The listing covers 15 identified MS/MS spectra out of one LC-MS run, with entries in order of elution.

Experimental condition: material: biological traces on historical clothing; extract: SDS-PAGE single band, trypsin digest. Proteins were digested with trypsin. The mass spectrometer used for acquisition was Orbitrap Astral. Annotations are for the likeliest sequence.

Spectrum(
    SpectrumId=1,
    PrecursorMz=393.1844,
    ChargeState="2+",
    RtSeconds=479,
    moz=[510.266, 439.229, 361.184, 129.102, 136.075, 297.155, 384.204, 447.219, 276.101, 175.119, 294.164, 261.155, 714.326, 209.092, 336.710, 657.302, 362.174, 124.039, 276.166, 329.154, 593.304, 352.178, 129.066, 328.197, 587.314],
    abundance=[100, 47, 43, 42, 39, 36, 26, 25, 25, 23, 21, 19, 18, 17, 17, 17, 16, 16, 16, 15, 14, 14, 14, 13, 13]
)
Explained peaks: 129.07 b2, 136.08 immonium Y, 175.12 y1, 276.10 b3, 276.17 y2, 297.16 y5-CH4SO²⁺, 329.15 y5²⁺, 361.18 p-CH4SO²⁺, 439.23 y3, 510.27 y4, 593.30 y5-CH4SO, 657.30 y5, 714.33 y6
Top hit: AGM(+15.99)AYTR
Match probability: 99%
Modifications: oxidation on M3
Theoretical neutral mass: 784.3538 Da
Matched intensity: 63%
Bond coverage: 6 of 6
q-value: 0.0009
Precursor neutral mass: 784.354 Da

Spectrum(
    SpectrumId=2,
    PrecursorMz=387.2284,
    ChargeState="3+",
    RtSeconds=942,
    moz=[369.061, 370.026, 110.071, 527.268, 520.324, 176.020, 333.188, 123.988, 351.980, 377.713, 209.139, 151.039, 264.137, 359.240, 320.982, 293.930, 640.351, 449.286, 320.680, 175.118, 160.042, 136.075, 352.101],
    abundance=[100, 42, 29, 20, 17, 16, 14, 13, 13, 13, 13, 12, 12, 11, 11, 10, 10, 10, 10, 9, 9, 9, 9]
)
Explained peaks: 110.07 immonium H, 175.12 y1, 209.14 a2, 264.14 y5²⁺, 320.68 y6²⁺, 333.19 y3, 449.29 b4, 520.32 b5, 527.27 y5, 640.35 y6
Top hit: HVVLALGHSAR
Match probability: 99%
Modifications: none
Theoretical neutral mass: 1158.6622 Da
Matched intensity: 35%
Bond coverage: 5 of 10
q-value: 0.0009
Precursor neutral mass: 1158.663 Da

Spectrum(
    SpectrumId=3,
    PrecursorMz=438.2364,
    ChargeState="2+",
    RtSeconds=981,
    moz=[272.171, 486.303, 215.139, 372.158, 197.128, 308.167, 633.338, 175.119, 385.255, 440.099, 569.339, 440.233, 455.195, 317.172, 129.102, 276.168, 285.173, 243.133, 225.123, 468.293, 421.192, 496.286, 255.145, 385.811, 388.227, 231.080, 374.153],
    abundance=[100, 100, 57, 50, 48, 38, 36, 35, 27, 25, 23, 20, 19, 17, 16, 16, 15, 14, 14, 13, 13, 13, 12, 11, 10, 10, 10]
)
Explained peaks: 175.12 y1, 215.14 a2, 225.12 b2-H2O, 243.13 b2, 255.15 y2-NH3, 272.17 y2, 285.17 y5-CH4SO²⁺, 308.17 y5-H2O²⁺, 317.17 y5²⁺, 372.16 b3-H2O, 385.26 y3, 468.29 y4-H2O, 486.30 y4, 569.34 y5-CH4SO, 633.34 y5
Top hit: EIM(+15.99)TLPR
Match probability: 99%
Modifications: oxidation on M3
Theoretical neutral mass: 874.4582 Da
Matched intensity: 72%
Bond coverage: 5 of 6
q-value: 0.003
Precursor neutral mass: 874.458 Da

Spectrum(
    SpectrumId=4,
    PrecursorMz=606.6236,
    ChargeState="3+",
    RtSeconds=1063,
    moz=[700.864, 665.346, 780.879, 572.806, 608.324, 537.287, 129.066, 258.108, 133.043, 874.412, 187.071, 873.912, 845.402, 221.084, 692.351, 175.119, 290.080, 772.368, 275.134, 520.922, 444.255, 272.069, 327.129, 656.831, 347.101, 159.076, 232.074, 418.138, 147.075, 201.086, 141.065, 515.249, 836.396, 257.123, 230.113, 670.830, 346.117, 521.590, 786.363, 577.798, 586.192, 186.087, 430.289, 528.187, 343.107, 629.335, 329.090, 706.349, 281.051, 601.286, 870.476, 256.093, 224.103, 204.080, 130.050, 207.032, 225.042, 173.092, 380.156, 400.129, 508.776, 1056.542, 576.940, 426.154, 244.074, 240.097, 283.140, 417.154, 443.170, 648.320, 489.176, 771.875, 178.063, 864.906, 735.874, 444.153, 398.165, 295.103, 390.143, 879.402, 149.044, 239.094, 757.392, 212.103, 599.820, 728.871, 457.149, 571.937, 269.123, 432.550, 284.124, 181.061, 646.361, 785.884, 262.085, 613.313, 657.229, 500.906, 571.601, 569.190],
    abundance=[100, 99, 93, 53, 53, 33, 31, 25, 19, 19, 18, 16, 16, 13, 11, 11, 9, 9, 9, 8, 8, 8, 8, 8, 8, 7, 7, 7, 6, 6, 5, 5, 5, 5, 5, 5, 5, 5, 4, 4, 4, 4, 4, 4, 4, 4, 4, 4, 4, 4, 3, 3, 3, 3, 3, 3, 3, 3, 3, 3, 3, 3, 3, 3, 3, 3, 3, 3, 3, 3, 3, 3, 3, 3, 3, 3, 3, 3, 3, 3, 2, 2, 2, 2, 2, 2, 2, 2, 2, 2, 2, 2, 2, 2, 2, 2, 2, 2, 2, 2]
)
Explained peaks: 129.07 b2, 133.04 immonium C(cam), 159.08 internal-GE-CO, 175.12 y1, 186.09 internal-AN, 187.07 internal-GE, 204.08 internal-C(+57.02)A-CO, 230.11 a3, 232.07 internal-C(+57.02)A, 240.10 b3-H2O, 257.12 internal-ANA, 258.11 b3, 262.09 internal-EC(+57.02)-CO, 272.07 internal-EC(+57.02)-H2O, 290.08 internal-EC(+57.02), 329.09 internal-GEC(+57.02)-H2O, 346.12 internal-C(+57.02)AN, 347.10 internal-GEC(+57.02), 390.14 a4, 400.13 b4-H2O, 417.15 internal-C(+57.02)ANA, 418.14 b4, 430.29 y3, 444.26 y7²⁺, 489.18 b5, 508.78 y8²⁺, 520.92 y14³⁺, 537.29 y9²⁺, 572.81 y10²⁺, 586.19 b6-NH3, 608.32 y11²⁺, 629.34 y5-NH3, 646.36 y5, 656.83 y12-NH3²⁺, 657.23 b7-NH3, 665.35 y12²⁺, 692.35 y13-NH3²⁺, 700.86 y13²⁺, 757.39 y6-NH3, 771.88 y14-H2O²⁺, 772.37 y14-NH3²⁺, 780.88 y14²⁺, 836.40 y15-H2O²⁺, 845.40 y15²⁺, 864.91 y16-H2O²⁺, 870.48 y7-NH3, 873.91 y16²⁺, 874.41 y16²⁺ isotope, 1056.54 y9-NH3
Top hit: AGEC(+57.02)ANAAGELQSEVRR
Match probability: 99%
Modifications: carbamidomethylation on C4
Theoretical neutral mass: 1816.8486 Da
Matched intensity: 81%
Bond coverage: 13 of 16
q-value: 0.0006
Precursor neutral mass: 1816.849 Da

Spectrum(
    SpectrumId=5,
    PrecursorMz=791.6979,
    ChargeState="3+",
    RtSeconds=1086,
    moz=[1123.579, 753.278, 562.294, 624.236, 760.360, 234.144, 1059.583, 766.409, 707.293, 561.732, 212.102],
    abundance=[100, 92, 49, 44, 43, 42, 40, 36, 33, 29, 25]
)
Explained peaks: 212.10 internal-PN, 234.14 y2, 562.29 y9²⁺, 624.24 b6, 753.28 b7, 766.41 y6, 1059.58 y9-CH4SO, 1123.58 y9
Top hit: GHNEADEPNGTQPLM(+15.99)YQQISK
Match probability: 90%
Modifications: oxidation on M15
Theoretical neutral mass: 2372.0703 Da
Matched intensity: 80%
Bond coverage: 5 of 20
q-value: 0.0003
Precursor neutral mass: 2372.072 Da

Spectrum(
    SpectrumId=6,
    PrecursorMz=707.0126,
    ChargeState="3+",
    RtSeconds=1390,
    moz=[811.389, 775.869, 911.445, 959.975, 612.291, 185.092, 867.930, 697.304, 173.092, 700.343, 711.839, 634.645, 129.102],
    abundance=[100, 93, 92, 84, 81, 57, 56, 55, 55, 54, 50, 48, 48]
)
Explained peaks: 173.09 a2, 185.09 internal-PS, 612.29 y9²⁺, 711.84 y11²⁺, 775.87 y12²⁺, 811.39 y13²⁺, 867.93 y14²⁺, 911.45 y15²⁺, 959.98 y16²⁺
Top hit: AEPSLAQAQPEDRFQFER
Match probability: 90%
Modifications: none
Theoretical neutral mass: 2118.0130 Da
Matched intensity: 77%
Bond coverage: 7 of 17
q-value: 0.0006
Precursor neutral mass: 2118.016 Da

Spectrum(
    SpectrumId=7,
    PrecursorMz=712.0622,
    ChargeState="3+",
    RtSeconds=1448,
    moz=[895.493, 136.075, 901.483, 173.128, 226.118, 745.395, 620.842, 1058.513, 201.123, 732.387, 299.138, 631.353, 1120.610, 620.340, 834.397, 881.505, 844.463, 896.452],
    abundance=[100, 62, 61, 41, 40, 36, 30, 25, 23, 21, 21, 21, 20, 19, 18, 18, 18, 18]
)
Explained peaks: 173.13 internal-TV-CO, 201.12 internal-TV, 226.12 internal-PQ, 620.34 y11²⁺, 631.35 y5, 745.40 y6, 844.46 y7, 881.51 y16²⁺, 895.49 b9, 901.48 y8, 1120.61 b11
Top hit: GTVDVRPAVPQLGVNTNIQR
Match probability: 90%
Modifications: none
Theoretical neutral mass: 2133.1654 Da
Matched intensity: 67%
Bond coverage: 7 of 19
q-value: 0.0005
Precursor neutral mass: 2133.165 Da

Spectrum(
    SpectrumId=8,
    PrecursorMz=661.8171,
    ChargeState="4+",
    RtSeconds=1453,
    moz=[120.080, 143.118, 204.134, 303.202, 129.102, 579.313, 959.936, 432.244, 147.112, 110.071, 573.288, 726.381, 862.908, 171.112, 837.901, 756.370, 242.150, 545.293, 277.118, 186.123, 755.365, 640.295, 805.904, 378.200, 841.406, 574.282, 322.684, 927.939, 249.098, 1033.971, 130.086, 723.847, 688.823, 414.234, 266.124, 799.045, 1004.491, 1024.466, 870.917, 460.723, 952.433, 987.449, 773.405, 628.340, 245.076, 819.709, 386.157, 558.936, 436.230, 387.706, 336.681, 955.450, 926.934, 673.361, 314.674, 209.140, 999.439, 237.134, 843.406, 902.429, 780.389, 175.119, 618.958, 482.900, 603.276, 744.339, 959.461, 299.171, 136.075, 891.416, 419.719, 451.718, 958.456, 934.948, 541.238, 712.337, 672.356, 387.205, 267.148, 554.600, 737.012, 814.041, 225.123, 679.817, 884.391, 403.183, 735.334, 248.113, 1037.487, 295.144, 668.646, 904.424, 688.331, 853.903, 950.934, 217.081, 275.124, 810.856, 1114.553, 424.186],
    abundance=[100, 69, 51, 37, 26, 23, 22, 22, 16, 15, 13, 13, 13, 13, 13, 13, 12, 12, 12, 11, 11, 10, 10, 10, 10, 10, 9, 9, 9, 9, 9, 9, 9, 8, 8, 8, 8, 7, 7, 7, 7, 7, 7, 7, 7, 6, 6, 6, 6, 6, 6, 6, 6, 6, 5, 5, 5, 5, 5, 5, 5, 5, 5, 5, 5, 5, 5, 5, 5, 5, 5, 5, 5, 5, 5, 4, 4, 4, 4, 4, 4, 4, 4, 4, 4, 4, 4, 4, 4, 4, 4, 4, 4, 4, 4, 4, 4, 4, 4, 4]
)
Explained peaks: 110.07 immonium H, 120.08 immonium F, 129.10 y1-H2O, 130.09 y1-NH3, 143.12 a2, 147.11 y1, 171.11 b2, 186.12 y2-H2O, 204.13 y2, 209.14 internal-HV-CO, 217.08 internal-DE-CO, 237.13 internal-HV, 242.15 internal-IQ, 245.08 internal-DE, 266.12 internal-QH, 267.15 internal-FF-CO, 275.12 internal-HH, 277.12 internal-FE, 295.14 internal-FF, 299.17 b3, 303.20 y3, 336.68 b6²⁺, 378.20 b7-H2O²⁺, 387.21 b7²⁺, 403.18 internal-QHH, 414.23 y4-H2O, 424.19 internal-FFE, 432.24 y4, 436.23 b4, 451.72 b8-H2O²⁺, 460.72 b8²⁺, 482.90 b13³⁺, 545.29 a5, 558.94 b15³⁺, 573.29 b5, 579.31 y5, 640.30 b17³⁺, 672.36 b6, 679.82 b12-NH3²⁺, 688.33 b12²⁺, 723.85 b13²⁺, 726.38 y6, 737.01 y19³⁺, 756.37 b7-NH3, 773.41 b7, 780.39 b14²⁺, 837.90 b15²⁺, 841.41 y7, 853.90 y15-H2O²⁺, 862.91 y15²⁺, 902.43 b16²⁺, 950.93 b17-H2O²⁺, 952.43 y8-H2O, 959.94 b17²⁺, 1024.47 b18-H2O²⁺
Top hit: GIQHHVTM(+15.99)PSRDALDEDFFEVGK
Match probability: 98%
Modifications: oxidation on M8
Theoretical neutral mass: 2643.2388 Da
Matched intensity: 73%
Bond coverage: 18 of 22
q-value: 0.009
Precursor neutral mass: 2643.239 Da

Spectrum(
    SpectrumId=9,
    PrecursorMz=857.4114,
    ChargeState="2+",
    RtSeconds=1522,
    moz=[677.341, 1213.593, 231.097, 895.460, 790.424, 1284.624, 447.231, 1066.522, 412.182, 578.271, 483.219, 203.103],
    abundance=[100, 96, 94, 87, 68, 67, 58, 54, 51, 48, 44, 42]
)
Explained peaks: 203.10 a2, 231.10 b2, 412.18 b5-H2O, 483.22 b6-H2O, 895.46 y7, 1066.52 y9, 1213.59 y10, 1284.62 y11
Top hit: TEAGAAFGNPM(+15.99)VYLEK
Match probability: 90%
Modifications: oxidation on M11
Theoretical neutral mass: 1712.8080 Da
Matched intensity: 66%
Bond coverage: 5 of 15
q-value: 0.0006
Precursor neutral mass: 1712.808 Da

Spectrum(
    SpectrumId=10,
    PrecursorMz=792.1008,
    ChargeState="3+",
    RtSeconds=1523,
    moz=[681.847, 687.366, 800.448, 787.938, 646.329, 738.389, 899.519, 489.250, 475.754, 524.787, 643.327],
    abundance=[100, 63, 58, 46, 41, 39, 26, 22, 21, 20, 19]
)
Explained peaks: 489.25 b10²⁺, 646.33 b14²⁺, 681.85 b15²⁺, 687.37 y7, 738.39 b16²⁺, 800.45 y8, 899.52 y9
Top hit: TGGAFLHHGVVASGALVIGSPVEAK
Match probability: 90%
Modifications: none
Theoretical neutral mass: 2373.2805 Da
Matched intensity: 77%
Bond coverage: 6 of 24
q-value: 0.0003
Precursor neutral mass: 2373.281 Da

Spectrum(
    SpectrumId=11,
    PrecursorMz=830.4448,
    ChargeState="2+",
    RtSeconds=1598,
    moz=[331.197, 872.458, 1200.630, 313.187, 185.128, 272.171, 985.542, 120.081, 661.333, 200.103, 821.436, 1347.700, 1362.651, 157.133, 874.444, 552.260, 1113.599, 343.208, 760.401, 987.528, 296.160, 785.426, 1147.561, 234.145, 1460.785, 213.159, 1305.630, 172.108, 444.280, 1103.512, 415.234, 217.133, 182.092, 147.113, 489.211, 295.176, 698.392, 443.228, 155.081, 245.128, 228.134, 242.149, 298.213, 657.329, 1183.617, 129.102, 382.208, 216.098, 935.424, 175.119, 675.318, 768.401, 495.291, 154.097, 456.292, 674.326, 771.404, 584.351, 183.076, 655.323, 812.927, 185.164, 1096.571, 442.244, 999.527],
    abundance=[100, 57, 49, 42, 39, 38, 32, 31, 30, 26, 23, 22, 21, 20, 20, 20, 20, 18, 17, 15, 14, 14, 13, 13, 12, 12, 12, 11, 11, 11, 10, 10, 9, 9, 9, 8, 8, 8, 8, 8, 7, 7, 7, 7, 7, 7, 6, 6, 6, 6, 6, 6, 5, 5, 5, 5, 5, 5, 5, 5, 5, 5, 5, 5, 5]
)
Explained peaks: 120.08 immonium F, 172.11 a2, 175.12 y1, 182.09 b2-H2O, 183.08 b2-NH3, 200.10 b2, 216.10 internal-SQ, 242.15 internal-QL, 272.17 y2, 295.18 b3-H2O, 296.16 b3-NH3, 313.19 b3, 343.21 y3, 442.24 b4-H2O, 443.23 b4-NH3, 456.29 y4, 584.35 y5, 657.33 b6-H2O, 698.39 y6, 768.40 y7-NH3, 771.40 b7-NH3, 785.43 y7, 821.44 p-H2O²⁺, 872.46 y8, 985.54 y9, 1096.57 y10-NH3, 1113.60 y10, 1200.63 y11, 1347.70 y12, 1460.79 y13
Top hit: QALFSQLSSNQLAPR
Match probability: 99%
Modifications: none
Theoretical neutral mass: 1658.8740 Da
Matched intensity: 51%
Bond coverage: 13 of 14
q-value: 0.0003
Precursor neutral mass: 1658.875 Da
Further peaks fit a co-eluting peptide: LALGGTC(+57.02)LNVGC(+57.02)IPSK, charge 2, m/z 830.43; its peaks: 147.11 y1, 185.13 b2, 234.15 y2, 298.21 b3, 331.20 y3, 444.28 y4, 661.33 y6, 760.40 y7, 874.44 y8, 987.53 y9, 999.53 b10, 1147.56 y10, 1305.63 y12, 1362.65 y13

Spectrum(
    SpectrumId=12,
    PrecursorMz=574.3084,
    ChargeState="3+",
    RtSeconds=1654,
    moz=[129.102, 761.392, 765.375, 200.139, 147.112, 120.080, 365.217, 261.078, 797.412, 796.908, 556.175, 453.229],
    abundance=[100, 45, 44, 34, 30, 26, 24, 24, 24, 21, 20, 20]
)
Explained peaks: 120.08 immonium F, 129.10 y1-H2O, 147.11 y1, 200.14 b2, 365.22 y3, 761.39 y14²⁺, 765.38 y7, 796.91 y15²⁺, 797.41 y15²⁺ isotope
Top hit: KASEDALLKDAVDAFK
Match probability: 90%
Modifications: none
Theoretical neutral mass: 1719.9043 Da
Matched intensity: 84%
Bond coverage: 5 of 15
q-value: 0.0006
Precursor neutral mass: 1719.903 Da

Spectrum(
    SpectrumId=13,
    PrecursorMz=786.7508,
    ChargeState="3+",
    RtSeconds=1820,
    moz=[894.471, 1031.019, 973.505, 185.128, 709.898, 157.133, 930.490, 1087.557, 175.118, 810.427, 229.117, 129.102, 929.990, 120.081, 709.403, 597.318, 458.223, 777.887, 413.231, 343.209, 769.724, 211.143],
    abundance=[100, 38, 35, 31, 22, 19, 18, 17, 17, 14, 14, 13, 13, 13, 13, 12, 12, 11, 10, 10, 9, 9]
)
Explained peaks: 120.08 immonium F, 157.13 a2, 175.12 y1, 185.13 b2, 229.12 internal-LD, 343.21 y3, 709.40 y13²⁺, 810.43 y15²⁺, 894.47 y17²⁺, 929.99 y18²⁺, 930.49 y18²⁺ isotope, 973.51 y19²⁺, 1031.02 y20²⁺, 1087.56 y21²⁺
Top hit: LALDSAPASDTALTNLFTGRPAR
Match probability: 90%
Modifications: none
Theoretical neutral mass: 2357.2339 Da
Matched intensity: 78%
Bond coverage: 9 of 22
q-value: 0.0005
Precursor neutral mass: 2357.231 Da

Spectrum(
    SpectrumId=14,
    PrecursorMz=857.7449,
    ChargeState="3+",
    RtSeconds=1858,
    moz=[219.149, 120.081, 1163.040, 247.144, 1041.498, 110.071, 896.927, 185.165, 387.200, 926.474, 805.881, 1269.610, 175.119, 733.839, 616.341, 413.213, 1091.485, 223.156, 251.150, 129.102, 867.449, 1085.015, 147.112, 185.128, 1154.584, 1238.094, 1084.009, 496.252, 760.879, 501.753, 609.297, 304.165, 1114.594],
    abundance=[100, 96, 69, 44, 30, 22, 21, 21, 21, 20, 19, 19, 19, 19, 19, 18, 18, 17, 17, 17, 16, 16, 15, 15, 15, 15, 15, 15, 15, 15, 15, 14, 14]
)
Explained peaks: 110.07 immonium H, 120.08 immonium F, 175.12 y1, 219.15 a2, 223.16 internal-HL-CO, 247.14 b2, 251.15 internal-HL, 304.17 b3, 387.20 b4-H2O, 616.34 y6, 896.93 y16²⁺, 926.47 y8, 1041.50 y9, 1084.01 y19²⁺, 1154.58 y10, 1163.04 y21²⁺, 1269.61 y11
Top hit: FVGTC(+57.02)TIGTDHLDLDYFAEAGIR
Match probability: 90%
Modifications: carbamidomethylation on C5
Theoretical neutral mass: 2570.2111 Da
Matched intensity: 68%
Bond coverage: 10 of 22
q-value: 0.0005
Precursor neutral mass: 2570.213 Da

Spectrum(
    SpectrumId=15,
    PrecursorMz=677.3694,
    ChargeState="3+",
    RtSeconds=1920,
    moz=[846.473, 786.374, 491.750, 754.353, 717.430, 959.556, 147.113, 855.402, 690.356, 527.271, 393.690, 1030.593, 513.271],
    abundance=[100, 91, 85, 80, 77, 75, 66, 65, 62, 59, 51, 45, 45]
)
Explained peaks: 147.11 y1, 393.69 b9²⁺, 491.75 b11-H2O²⁺, 527.27 b12-H2O²⁺, 717.43 y6, 786.37 b9, 846.47 y7, 959.56 y8, 1030.59 y9
Top hit: AGNKGSEAALTAIEMVNLLK
Match probability: 90%
Modifications: none
Theoretical neutral mass: 2029.0878 Da
Matched intensity: 72%
Bond coverage: 6 of 19
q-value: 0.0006
Precursor neutral mass: 2029.086 Da